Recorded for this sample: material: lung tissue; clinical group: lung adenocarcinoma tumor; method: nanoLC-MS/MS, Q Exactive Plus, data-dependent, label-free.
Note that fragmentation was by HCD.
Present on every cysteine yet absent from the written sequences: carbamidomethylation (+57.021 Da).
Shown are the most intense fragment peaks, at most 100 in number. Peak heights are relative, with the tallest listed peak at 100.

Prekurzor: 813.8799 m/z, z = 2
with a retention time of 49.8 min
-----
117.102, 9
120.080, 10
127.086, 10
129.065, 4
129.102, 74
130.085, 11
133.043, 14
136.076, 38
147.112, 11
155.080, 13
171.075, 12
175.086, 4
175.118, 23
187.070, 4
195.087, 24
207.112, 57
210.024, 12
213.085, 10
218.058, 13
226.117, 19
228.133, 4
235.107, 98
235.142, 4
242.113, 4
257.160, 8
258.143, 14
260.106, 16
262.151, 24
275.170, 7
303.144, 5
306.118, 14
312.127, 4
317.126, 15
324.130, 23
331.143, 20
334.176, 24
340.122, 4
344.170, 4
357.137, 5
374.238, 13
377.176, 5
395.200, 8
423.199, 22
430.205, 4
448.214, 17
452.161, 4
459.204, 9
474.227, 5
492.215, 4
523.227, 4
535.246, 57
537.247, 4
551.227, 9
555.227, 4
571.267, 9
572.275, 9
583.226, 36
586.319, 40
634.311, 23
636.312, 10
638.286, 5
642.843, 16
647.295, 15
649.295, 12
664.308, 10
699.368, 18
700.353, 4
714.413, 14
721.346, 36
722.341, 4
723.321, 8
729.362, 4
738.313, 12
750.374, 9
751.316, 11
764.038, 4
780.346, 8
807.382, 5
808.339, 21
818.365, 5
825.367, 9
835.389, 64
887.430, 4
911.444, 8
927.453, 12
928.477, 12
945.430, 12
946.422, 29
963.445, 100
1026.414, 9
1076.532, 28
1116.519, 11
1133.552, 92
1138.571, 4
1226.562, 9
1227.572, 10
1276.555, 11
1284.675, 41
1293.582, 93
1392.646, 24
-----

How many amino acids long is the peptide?
Residue count: 15.

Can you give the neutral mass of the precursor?
Taking the proton mass 1.00728 off the m/z and then multiplying by 2 gives 1625.745 Da.

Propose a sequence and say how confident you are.
AYVCGIQNSVSAN[Deamidated]RS [99%]

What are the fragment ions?
963.445: y9, 235.107: b2, 1293.582: y12, 1133.552: y11, 835.389: y8, 535.246: y5, 207.112: a2, 136.076: imm(Y), 721.346: y7, 946.422: y9-NH3, 1076.532: y10, 334.176: b3, 262.151: y2, 1392.646: y13, 634.311: y6, 331.143: internal-CGI, 448.214: y4, 260.106: internal-VC, 647.295: y12^2, 317.126: internal-VCG, 133.043: imm(C(cam)), 258.143: internal-VSA, 218.058: internal-CG, 945.430: y9-H2O, 1276.555: y12-NH3, 1116.519: y11-NH3, 664.308: b6, 636.312: a6, 459.204: internal-CGIQ, 551.227: b5, 377.176: y3, 818.365: y8-NH3, 638.286: y12-H2O^2, 430.205: y4-H2O, 187.070: internal-AN[Deamidated]

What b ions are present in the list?
b2, b3, b5 and b6.

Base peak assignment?
m/z 963.445 is due to y9, that is, the last 9 residues (QNSVSANRS), charge 1+.